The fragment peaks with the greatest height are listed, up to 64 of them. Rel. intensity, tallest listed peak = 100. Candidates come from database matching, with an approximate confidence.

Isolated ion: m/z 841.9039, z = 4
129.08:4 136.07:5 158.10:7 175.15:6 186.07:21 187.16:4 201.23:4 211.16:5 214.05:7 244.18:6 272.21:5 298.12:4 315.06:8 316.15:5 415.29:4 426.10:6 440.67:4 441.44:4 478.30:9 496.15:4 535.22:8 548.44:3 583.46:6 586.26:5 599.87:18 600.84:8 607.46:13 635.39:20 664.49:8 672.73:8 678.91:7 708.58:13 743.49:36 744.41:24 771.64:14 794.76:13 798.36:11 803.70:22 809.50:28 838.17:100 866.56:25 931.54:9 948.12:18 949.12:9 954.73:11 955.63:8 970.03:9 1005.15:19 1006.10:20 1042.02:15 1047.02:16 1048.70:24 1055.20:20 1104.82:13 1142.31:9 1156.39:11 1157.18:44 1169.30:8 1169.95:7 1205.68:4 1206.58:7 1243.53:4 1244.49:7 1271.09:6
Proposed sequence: KERPISMINEASNYNMASDYAVHPMSPVGR, 99%
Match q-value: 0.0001 | Protein: Pleckstrin homology domain containing, family A member 5 (Plekha5, E9Q6H8) | Protein's organism: Mus musculus | Order not shown by the fragments: K1-I8, M16-A17, S18-H23, P24-G29
Assigned peaks: [(136.07, "imm Y"), (158.10, "y1-17"), (175.15, "y1"), (214.05, "y2-18"), (478.30, "b8^2"), (535.22, "b9^2"), (599.87, "b10^2"), (607.46, "y11^2 or b5-17"), (635.39, "b11^2"), (678.91, "b12^2"), (708.58, "y13^2"), (743.49, "y7"), (809.50, "y15^2"), (866.56, "y16^2"), (948.12, "y17^2"), (1005.15, "y18^2"), (1048.70, "y19^2"), (1205.68, "y22^2")]

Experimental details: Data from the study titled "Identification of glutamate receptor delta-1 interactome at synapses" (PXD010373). Taxon: Mus musculus. Conditions of this sample: strain: Swiss; material: brain synaptic membrane fraction; time: postnatal day 15; extract: immunoprecipitation, on-bead tryptic digest. The proteins underwent trypsin digestion. Which instrument and fragmentation? Orbitrap Fusion Lumos and HCD. Fragment m/z values are accurate only to about 0.5.